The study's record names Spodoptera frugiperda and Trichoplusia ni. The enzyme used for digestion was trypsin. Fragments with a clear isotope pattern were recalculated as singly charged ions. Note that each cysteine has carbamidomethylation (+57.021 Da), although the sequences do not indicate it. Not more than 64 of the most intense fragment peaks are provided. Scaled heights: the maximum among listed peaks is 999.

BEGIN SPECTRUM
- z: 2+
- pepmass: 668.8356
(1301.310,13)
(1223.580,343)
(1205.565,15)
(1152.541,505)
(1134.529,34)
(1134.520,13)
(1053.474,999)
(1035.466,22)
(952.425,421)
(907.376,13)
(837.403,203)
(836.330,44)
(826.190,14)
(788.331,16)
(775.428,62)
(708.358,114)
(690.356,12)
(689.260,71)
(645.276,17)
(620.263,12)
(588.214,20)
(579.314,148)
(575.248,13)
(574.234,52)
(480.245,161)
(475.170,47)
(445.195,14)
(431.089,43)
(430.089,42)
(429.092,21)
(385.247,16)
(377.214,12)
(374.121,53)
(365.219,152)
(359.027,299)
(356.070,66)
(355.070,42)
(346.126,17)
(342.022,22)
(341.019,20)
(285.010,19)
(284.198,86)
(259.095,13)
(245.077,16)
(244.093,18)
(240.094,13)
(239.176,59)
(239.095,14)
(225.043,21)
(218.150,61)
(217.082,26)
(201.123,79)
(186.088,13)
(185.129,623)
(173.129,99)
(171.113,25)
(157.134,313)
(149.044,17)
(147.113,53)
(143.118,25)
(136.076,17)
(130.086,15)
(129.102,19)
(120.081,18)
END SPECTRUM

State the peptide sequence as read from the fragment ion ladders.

A neutral mass of 1335.657 Da follows from the precursor at m/z 668.8356 with charge 2+.

Reading the y ions from the C-terminus, with water plus a proton (19.018) as the start:
y1 147.113: +128.095 = K
y2 218.150: +71.037 = A
y3 365.219: +147.069 = F
y4 480.245: +115.026 = D
y5 579.314: +99.069 = V
y6 708.358: +129.044 = E
y7 837.403: +129.045 = E
y8 952.425: +115.022 = D
y9 1053.474: +101.049 = T
y10 1152.541: +99.067 = V
y11 1223.580: +71.039 = A
Intact peptide (MH+) less the final y ion: 113.08 = L/I

b ions: N-terminus first, starting mass one proton (1.007):
b2 185.129: +184.122 = maybe A + L/I; order not shown
b3 284.198: +99.069 = V
b4 385.247: +101.049 = T

IAVTDEEVDFAK, calculated mass 1335.656 Da, is the peptide that was matched. These steps cannot tell L from I.

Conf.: near certain, 99%
Interpreted peaks: 120.081: immonium F, 129.102: y1-H2O, 130.086: y1-NH3, 143.118: int AV-CO, 147.113: y1, 157.134: a2, 171.113: int AV, 185.129: b2, 201.123: y2-NH3, 217.082: int TD, 218.150: y2, 245.077: int DE, 259.095: int EE, 284.198: b3, 346.126: int TDE, 365.219: y3, 374.121: int DEE, 385.247: b4, 445.195: int VTDE, 475.170: int TDEE, 480.245: y4, 579.314: y5, 708.358: y6, 837.403: y7, 952.425: y8, 1035.466: y9-H2O, 1053.474: y9, 1134.529: y10-H2O, 1152.541: y10, 1205.565: y11-H2O, 1223.580: y11